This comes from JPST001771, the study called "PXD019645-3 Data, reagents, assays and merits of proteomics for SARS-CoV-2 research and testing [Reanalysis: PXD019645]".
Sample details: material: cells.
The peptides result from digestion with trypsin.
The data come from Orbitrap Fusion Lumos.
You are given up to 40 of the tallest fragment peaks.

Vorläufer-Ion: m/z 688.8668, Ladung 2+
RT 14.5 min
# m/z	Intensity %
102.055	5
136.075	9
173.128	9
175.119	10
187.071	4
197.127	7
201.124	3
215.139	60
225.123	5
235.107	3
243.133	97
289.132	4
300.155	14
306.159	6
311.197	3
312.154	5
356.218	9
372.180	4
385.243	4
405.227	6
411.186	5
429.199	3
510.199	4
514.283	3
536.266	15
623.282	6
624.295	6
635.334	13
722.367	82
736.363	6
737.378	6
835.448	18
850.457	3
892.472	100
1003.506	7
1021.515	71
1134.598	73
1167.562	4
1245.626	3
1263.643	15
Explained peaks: 175.119 y1; 306.159 y2; 405.227 y3; 536.266 y4; 635.334 y5; 722.367 y6; 835.448 y7; 892.472 y8; 1021.515 y9; 1134.598 y10; 1263.643 y11; 243.133 b2; 356.218 b3; 289.132 y2-NH3; 1003.506 y9-H2O; 1245.626 y11-H2O; 225.123 b2-H2O; 215.139 a2; 173.128 int IS-CO; 187.071 int EG; 201.124 int IS; 300.155 int LEG; 429.199 int ELEG; 102.055 Imm-E
ID: IELEGISVMVMR 99%
Modified residues: none
Chemical formula: C59H105N15O18S2
Calculated monoisotopic mass: 1375.7203 Da
Mass error: -0.9 ppm
Intensity explained: 89%